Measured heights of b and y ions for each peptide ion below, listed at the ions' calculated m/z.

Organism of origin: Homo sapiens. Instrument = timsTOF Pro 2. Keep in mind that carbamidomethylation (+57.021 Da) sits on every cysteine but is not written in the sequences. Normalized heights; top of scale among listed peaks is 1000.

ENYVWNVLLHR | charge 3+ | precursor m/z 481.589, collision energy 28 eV
mz=312.18, height=454, assignment=y2;
mz=407.16, height=474, assignment=b3;
mz=425.26, height=814, assignment=y3;
mz=469.27, height=361, assignment=y7(2+);
mz=506.22, height=345, assignment=b4;
mz=518.81, height=649, assignment=y8(2+);
mz=538.35, height=1000, assignment=y4;
mz=637.41, height=670, assignment=y5;
mz=692.30, height=351, assignment=b5;
mz=751.46, height=392, assignment=y6;
mz=937.54, height=314, assignment=y7;
mz=1018.50, height=206, assignment=b8

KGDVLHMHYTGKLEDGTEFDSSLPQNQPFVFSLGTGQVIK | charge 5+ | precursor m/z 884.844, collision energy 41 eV
mz=301.15, height=426, assignment=b3;
mz=359.27, height=387, assignment=y3;
mz=487.32, height=335, assignment=y4;
mz=513.30, height=378, assignment=b5;
mz=525.30, height=627, assignment=y10(2+);
mz=541.27, height=670, assignment=b9(2+);
mz=544.35, height=387, assignment=y5;
mz=574.84, height=564, assignment=y11(2+);
mz=591.79, height=387, assignment=b10(2+);
mz=645.39, height=488, assignment=y6;
mz=650.36, height=302, assignment=b6;
mz=684.35, height=579, assignment=b12(2+);
mz=696.90, height=1000, assignment=y13(2+);
mz=702.41, height=607, assignment=y7;
mz=760.93, height=297, assignment=y14(2+);
mz=781.40, height=344, assignment=b7;
mz=805.41, height=302, assignment=b14(2+);
mz=815.50, height=670, assignment=y8;
mz=902.53, height=325, assignment=y9;
mz=918.46, height=211, assignment=b8;
mz=930.50, height=593, assignment=y17(2+);
mz=941.96, height=723, assignment=b17(2+);
mz=1006.48, height=177, assignment=b18(2+);
mz=1030.56, height=421, assignment=y19(2+);
mz=1049.60, height=603, assignment=y10;
mz=1080.01, height=91, assignment=b19(2+);
mz=1081.52, height=344, assignment=b9;
mz=1137.53, height=282, assignment=b20(2+);
mz=1148.67, height=191, assignment=y11;
mz=1181.04, height=302, assignment=b21(2+);
mz=1182.57, height=225, assignment=b10;
mz=1224.56, height=617, assignment=b22(2+);
mz=1269.65, height=215, assignment=y23(2+);
mz=1281.10, height=713, assignment=b23(2+);
mz=1392.79, height=263, assignment=y13;
mz=1393.66, height=249, assignment=b25(2+);
mz=1450.68, height=321, assignment=b26(2+)

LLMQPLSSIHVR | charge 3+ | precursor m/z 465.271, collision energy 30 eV
mz=227.18, height=431, assignment=b2;
mz=349.70, height=363, assignment=y6(2+);
mz=358.22, height=219, assignment=b3;
mz=406.24, height=219, assignment=y7(2+);
mz=411.25, height=219, assignment=y3;
mz=454.77, height=260, assignment=y8(2+);
mz=486.27, height=199, assignment=b4;
mz=524.33, height=294, assignment=y4;
mz=583.33, height=130, assignment=b5;
mz=584.32, height=182, assignment=y10(2+);
mz=611.36, height=466, assignment=y5;
mz=698.39, height=1000, assignment=y6;
mz=811.48, height=390, assignment=y7;
mz=908.53, height=945, assignment=y8;
mz=1036.59, height=188, assignment=y9

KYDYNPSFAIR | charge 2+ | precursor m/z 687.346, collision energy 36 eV
mz=407.19, height=1000, assignment=b3;
mz=593.34, height=769, assignment=y5;
mz=684.30, height=631, assignment=b5;
mz=690.39, height=863, assignment=y6;
mz=804.44, height=779, assignment=y7;
mz=967.50, height=895, assignment=y8;
mz=1082.53, height=526, assignment=y9;
mz=1245.59, height=337, assignment=y10

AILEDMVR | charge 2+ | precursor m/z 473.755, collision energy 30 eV
mz=274.19, height=200, assignment=y2;
mz=405.23, height=553, assignment=y3;
mz=520.25, height=416, assignment=y4;
mz=649.30, height=563, assignment=y5;
mz=762.38, height=1000, assignment=y6

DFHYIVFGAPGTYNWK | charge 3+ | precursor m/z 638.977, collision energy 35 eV
mz=333.19, height=373, assignment=y2;
mz=400.16, height=642, assignment=b3;
mz=433.21, height=613, assignment=y7(2+);
mz=447.24, height=476, assignment=y3;
mz=563.22, height=333, assignment=b4;
mz=574.28, height=382, assignment=b10(2+);
mz=610.30, height=402, assignment=y4;
mz=676.31, height=833, assignment=b5;
mz=711.35, height=299, assignment=y5;
mz=768.37, height=471, assignment=y6;
mz=775.38, height=451, assignment=b6;
mz=865.42, height=1000, assignment=y7;
mz=922.45, height=549, assignment=b7;
mz=936.46, height=314, assignment=y8;
mz=979.47, height=402, assignment=b8;
mz=993.48, height=328, assignment=y9;
mz=1050.50, height=397, assignment=b9

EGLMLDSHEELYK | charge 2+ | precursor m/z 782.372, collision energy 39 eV
mz=300.16, height=583, assignment=b3;
mz=310.18, height=483, assignment=y2;
mz=431.20, height=483, assignment=b4;
mz=544.28, height=377, assignment=b5;
mz=552.30, height=430, assignment=y4;
mz=659.31, height=477, assignment=b6;
mz=681.35, height=510, assignment=y5;
mz=746.34, height=324, assignment=b7;
mz=818.40, height=517, assignment=y6;
mz=883.40, height=338, assignment=b8;
mz=905.44, height=126, assignment=y7;
mz=1012.44, height=377, assignment=b9;
mz=1020.46, height=1000, assignment=y8;
mz=1133.55, height=331, assignment=y9;
mz=1141.48, height=517, assignment=b10;
mz=1254.57, height=232, assignment=b11;
mz=1264.59, height=364, assignment=y10;
mz=1377.67, height=232, assignment=y11;
mz=1417.63, height=424, assignment=b12